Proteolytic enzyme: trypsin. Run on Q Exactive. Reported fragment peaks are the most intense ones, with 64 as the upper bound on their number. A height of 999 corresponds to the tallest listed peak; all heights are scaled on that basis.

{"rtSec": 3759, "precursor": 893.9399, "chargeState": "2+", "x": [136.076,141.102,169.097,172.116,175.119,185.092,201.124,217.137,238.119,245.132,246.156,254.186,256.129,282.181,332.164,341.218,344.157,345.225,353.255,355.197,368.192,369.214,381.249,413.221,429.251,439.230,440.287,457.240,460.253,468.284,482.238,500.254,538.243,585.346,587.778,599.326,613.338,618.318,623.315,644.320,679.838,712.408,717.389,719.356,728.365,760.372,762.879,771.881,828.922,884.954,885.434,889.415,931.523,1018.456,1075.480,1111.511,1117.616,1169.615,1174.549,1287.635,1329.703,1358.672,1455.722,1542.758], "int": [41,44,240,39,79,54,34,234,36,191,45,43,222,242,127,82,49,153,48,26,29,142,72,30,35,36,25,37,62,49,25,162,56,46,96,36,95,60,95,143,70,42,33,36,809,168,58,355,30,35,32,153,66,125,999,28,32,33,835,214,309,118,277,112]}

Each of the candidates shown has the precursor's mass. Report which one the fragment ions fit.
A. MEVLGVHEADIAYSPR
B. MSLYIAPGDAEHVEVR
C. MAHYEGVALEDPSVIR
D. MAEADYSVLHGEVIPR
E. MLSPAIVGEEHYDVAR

Candidate E, MLSPAIVGEEHYDVAR. How many b and y ions does each candidate match? 1 for A, 4 for B, 1 for C, 1 for D and 25 for E.

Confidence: 0.99
Annotated peaks: 136.076 -> Y immonium | 141.102 -> PA-CO internal | 169.097 -> PA internal | 175.119 -> y1 | 185.092 -> SP internal | 201.124 -> LS internal | 217.137 -> a2 | 238.119 -> SPA-H2O internal | 245.132 -> b2 | 246.156 -> y2 | 256.129 -> SPA internal | 282.181 -> PAI internal | 332.164 -> b3 | 341.218 -> AIVG internal | 345.225 -> y3 | 369.214 -> LSPA internal | 381.249 -> PAIV internal | 460.253 -> y4 | 482.238 -> b5-H2O | 500.254 -> b5 | 538.243 -> y9²⁺ | 585.346 -> a6 | 587.778 -> y10²⁺ | 613.338 -> b6 | 623.315 -> y5 | 644.320 -> y11²⁺ | 679.838 -> y12²⁺ | 712.408 -> b7 | 719.356 -> y13-H2O²⁺ | 728.365 -> y13²⁺ | 760.372 -> y6 | 762.879 -> y14-H2O²⁺ | 771.881 -> y14²⁺ | 885.434 -> p-NH3²⁺ | 889.415 -> y7 | 1018.456 -> y8 | 1075.480 -> y9 | 1174.549 -> y10 | 1287.635 -> y11 | 1358.672 -> y12 | 1455.722 -> y13 | 1542.758 -> y14